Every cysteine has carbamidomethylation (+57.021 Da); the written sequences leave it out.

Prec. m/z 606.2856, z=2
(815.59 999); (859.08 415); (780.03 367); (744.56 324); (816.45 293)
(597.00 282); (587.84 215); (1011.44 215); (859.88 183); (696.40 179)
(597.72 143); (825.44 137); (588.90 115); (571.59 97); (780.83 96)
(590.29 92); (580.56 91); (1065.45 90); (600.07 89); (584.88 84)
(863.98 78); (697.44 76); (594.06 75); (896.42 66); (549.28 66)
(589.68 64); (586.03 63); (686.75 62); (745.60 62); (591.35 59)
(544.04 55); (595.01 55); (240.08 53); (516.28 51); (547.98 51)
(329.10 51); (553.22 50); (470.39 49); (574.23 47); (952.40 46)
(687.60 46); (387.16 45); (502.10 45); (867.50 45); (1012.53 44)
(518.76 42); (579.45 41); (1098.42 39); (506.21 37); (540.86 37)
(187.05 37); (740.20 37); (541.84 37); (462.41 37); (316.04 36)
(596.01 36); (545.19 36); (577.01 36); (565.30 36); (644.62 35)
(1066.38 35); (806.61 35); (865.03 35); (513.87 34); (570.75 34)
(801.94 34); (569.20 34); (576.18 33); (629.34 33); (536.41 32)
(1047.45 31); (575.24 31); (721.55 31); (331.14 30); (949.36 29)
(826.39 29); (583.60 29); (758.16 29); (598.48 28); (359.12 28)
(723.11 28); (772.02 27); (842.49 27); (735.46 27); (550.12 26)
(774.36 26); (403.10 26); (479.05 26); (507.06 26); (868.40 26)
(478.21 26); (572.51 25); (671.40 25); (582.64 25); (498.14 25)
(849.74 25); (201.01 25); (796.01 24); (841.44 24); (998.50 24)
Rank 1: LSDAESMM(+15.99)ALK
P(correct): 60%
Also possible: LSDAESM(+15.99)MALK 35%
Precursor neutral mass: 1210.557 Da
Fragment matches under the best match:
m/z 331.14: y3
m/z 387.16: b4
m/z 478.21: y4
m/z 516.28: b5
m/z 696.40: y6
m/z 697.44: y6 isotope
m/z 825.44: y7
m/z 826.39: y7 isotope
m/z 896.42: y8
m/z 952.40: b9
m/z 1011.44: y9
m/z 1012.53: y9 isotope
m/z 1047.45: b10-H2O
m/z 1065.45: b10
m/z 1066.38: b10 isotope
m/z 1098.42: y10

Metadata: Protease for the digest: trypsin. Ions fragmented via CID. Expect fragment mass errors of up to 0.5 m/z.